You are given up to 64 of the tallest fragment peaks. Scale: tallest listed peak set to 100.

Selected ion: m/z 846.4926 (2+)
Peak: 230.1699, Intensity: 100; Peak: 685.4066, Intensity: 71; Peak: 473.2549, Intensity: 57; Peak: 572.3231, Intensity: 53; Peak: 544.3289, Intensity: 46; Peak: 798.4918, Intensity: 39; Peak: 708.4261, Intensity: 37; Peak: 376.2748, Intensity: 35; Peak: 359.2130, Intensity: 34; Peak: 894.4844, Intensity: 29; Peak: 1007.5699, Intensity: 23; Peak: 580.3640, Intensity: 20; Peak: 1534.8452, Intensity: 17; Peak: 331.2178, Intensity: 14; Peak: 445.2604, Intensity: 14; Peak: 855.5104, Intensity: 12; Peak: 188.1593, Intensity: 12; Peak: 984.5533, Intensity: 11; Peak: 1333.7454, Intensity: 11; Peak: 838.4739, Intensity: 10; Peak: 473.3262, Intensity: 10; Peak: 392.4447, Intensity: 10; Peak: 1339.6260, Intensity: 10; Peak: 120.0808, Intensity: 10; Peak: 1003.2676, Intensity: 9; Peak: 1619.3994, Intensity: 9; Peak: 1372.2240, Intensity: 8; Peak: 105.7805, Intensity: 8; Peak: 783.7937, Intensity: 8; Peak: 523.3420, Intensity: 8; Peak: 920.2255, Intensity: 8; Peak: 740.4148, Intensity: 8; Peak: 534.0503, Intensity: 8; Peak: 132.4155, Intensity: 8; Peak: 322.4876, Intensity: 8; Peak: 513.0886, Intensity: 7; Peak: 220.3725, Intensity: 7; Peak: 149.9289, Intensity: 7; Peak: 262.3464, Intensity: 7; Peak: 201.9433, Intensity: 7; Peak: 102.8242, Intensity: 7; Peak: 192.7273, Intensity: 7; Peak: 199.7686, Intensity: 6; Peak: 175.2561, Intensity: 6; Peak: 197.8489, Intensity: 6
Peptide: [TMT6plex]-ENVLLGEGAGFK[TMT6plex] (99%)
Mods: a TMT 6/10/11-plex tag on the N-terminus and a TMT 6/10/11-plex tag on K12
Calculated monoisotopic mass: 1690.9660 Da
Protein: Medium-chain specific acyl-CoA dehydrogenase, mitochondrial (ACADM, U3KM39)
Organism: Oryctolagus cuniculus
Stretches of unproven order: G8-A9
Peak labels:
cleaved tag	230.1699
b4	685.4066
b2	473.2549
b3	572.3231
a3	544.3289
b5	798.4918
y5	708.4261
y1	376.2748
b1	359.2130
y7	894.4844
y8	1007.5699
y3	580.3640
a1	331.2178
a2	445.2604
b6	855.5104
b7	984.5533
Imm-F	120.0808
y2	523.3420

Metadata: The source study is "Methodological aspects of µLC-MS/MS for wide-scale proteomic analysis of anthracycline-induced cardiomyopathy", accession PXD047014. organism=Oryctolagus cuniculus. The sample: strain: New Zealand White; material: left ventricular myocardium; tmt channels: daunorubicin-treated and saline control, 3 animals each. The protease here was trypsin. Note that the data were acquired on Q Exactive with HCD fragmentation.